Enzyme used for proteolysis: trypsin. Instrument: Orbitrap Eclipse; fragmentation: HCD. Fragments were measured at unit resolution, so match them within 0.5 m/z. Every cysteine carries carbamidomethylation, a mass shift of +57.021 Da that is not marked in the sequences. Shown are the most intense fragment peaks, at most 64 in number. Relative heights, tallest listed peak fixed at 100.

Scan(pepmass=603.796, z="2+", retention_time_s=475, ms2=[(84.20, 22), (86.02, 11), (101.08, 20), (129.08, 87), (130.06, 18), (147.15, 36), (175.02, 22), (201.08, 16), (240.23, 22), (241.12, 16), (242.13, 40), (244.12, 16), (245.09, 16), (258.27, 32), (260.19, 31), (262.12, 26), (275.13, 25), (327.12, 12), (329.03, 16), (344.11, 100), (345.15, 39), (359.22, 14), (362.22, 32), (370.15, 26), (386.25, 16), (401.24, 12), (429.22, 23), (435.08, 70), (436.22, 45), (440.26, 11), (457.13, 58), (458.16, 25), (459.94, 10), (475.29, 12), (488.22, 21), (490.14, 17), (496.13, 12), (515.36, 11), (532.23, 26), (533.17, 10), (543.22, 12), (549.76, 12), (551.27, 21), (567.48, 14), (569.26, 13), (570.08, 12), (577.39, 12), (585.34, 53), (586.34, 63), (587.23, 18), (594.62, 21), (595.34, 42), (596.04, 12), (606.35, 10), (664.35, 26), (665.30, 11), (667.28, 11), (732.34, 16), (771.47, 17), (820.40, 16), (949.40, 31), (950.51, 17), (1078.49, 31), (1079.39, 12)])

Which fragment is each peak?
ion	m/z
L/I immonium	86.02
a1	101.08
y1-H2O	129.08
y1	147.15
b2-H2O	240.23
y2-H2O	244.12
b2	258.27
y2	262.12
a3	359.22
b3-NH3	370.15
b7++	386.25
y4	436.22
y9++	475.29
b5	543.22
y5	551.27
y6	664.35
y6 13C	665.30
b7	771.47
y8	820.40
y9	949.40
y9 13C	950.51
y10	1078.49
y10 13C	1079.39

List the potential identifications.
KEEGVIDSSDK
P(correct): 0.99

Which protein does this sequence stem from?
Eukaryotic translation initiation factor 5 (EIF5, P55010), residues 251 to 261.

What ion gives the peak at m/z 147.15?
What appears at m/z 147.15 is y1, namely the last residue (K), charge 1+.

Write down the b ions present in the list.
b2, b5 and b7.